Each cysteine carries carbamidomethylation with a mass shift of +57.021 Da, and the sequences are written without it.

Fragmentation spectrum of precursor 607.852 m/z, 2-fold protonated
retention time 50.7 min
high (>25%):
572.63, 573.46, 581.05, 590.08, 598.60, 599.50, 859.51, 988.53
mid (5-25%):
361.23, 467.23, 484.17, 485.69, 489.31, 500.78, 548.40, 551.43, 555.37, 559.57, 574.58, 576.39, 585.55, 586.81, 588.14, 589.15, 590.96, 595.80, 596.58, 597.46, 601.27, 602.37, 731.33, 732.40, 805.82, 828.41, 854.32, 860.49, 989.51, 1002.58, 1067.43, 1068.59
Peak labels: {"y3 +TLK": 361.23, "y4 +Q": 489.31, "y5 +L": 602.37, "y6 +E": 731.33, "y7 +Q": 859.51, "y8 +E": 988.53, "y9^2+ +L": 551.43, "b4": 484.17, "b7 +ELQ": 854.32, "b4-NH3": 467.23, "p-H2O^2+": 598.60, "y6 13C": 732.40, "y7 13C": 860.49, "y8 13C": 989.51}
Call: ILEQELQTLK (confidence 99%)
Chemical formula: C54H95N13O18
Calculated monoisotopic mass: 1213.6918 Da
Bonds covered: 7 of 9
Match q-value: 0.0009

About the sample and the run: The protease used was trypsin. The data were collected using CID fragmentation. Fragments were measured at unit resolution, so match them within 0.5 m/z.